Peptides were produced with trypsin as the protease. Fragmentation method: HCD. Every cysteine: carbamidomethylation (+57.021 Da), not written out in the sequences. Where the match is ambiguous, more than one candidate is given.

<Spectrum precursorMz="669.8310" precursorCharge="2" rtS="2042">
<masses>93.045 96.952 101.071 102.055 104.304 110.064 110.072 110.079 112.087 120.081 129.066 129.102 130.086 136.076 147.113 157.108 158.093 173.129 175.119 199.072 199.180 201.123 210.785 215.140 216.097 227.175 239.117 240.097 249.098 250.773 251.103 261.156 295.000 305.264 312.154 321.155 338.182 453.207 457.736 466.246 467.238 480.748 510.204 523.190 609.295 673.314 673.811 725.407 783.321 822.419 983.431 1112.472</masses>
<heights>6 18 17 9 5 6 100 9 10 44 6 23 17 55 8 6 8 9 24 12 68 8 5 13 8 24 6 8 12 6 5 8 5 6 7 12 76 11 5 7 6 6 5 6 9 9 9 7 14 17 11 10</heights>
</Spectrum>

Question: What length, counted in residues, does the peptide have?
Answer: Peptide length = 11 residues.

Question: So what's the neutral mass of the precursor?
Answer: 1337.647 Da, calculated as (m/z − 1.00728) × 2.

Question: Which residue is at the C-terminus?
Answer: Arginine [R].

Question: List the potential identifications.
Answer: LLESLSQDDYR
Probability: 99%

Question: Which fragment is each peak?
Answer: 175.119 -> y1; 338.182 -> y2; 453.207 -> y3; 783.321 -> y6; 983.431 -> y8; 1112.472 -> y9; 227.175 -> b2; 157.108 -> y1-H2O; 158.093 -> y1-NH3; 321.155 -> y2-NH3; 199.180 -> a2; 101.071 -> immonium Q; 102.055 -> immonium E; 112.087 -> immonium R-NH3; 136.076 -> immonium Y

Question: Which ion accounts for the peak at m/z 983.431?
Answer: m/z 983.431 represents y8, namely the last 8 residues (SLSQDDYR), charge 1+.

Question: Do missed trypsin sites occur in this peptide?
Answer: None present.

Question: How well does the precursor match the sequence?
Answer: m/z (calc) = 669.8304; error = +0.8 ppm.